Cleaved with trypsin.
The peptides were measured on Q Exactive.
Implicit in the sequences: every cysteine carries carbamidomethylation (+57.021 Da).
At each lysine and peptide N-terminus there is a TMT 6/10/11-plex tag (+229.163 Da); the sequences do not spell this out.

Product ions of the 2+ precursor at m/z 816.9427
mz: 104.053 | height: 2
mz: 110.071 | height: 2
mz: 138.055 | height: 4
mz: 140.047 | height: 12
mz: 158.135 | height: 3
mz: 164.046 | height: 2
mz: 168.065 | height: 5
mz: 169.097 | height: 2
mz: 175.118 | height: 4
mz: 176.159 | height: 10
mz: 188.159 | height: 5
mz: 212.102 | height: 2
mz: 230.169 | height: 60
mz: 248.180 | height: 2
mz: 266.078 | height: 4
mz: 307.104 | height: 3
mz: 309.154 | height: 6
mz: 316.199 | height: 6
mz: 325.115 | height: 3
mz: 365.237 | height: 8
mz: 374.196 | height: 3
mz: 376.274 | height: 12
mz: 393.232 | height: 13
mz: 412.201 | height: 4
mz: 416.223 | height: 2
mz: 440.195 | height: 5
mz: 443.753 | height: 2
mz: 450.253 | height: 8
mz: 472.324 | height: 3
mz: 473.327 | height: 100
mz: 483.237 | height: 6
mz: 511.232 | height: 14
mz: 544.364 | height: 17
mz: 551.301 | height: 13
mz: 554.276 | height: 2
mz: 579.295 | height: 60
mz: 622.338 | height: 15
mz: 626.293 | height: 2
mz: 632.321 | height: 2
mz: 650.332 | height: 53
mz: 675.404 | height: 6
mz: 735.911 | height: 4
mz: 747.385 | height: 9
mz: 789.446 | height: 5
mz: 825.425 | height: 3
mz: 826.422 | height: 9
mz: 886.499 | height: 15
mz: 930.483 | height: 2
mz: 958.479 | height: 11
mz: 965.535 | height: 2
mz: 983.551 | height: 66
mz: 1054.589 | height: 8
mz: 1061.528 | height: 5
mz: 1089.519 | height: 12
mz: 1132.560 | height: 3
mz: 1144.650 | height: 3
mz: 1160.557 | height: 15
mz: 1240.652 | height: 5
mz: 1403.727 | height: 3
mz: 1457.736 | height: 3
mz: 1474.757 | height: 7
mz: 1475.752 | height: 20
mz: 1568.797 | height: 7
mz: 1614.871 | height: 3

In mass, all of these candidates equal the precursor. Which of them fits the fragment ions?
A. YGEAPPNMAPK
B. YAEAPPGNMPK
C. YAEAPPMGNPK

A, sequence YGEAPPNMAPK. Matching b and y ions: 18 for A, 5 for B and 5 for C.

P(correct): 0.99
Ion assignments: 104.053 is imm M | 169.097 is internal-AP | 212.102 is internal-PN | 230.169 is whole tag | 309.154 is internal-PPN | 365.237 is a(1) | 376.274 is y(1) | 393.232 is b(1) | 440.195 is internal-PPNM | 443.753 is y(6)^2+ | 450.253 is b(2) | 473.327 is y(2) | 511.232 is internal-PPNMA | 544.364 is y(3) | 551.301 is a(3) | 579.295 is b(3) | 622.338 is a(4) | 632.321 is b(4)-H2O | 650.332 is b(4) | 675.404 is y(4) | 747.385 is b(5) | 789.446 is y(5) | 826.422 is b(6)-H2O | 886.499 is y(6) | 930.483 is a(7) | 958.479 is b(7) | 983.551 is y(7) | 1054.589 is y(8) | 1061.528 is a(8) | 1089.519 is b(8) | 1132.560 is a(9) | 1160.557 is b(9) | 1240.652 is y(10)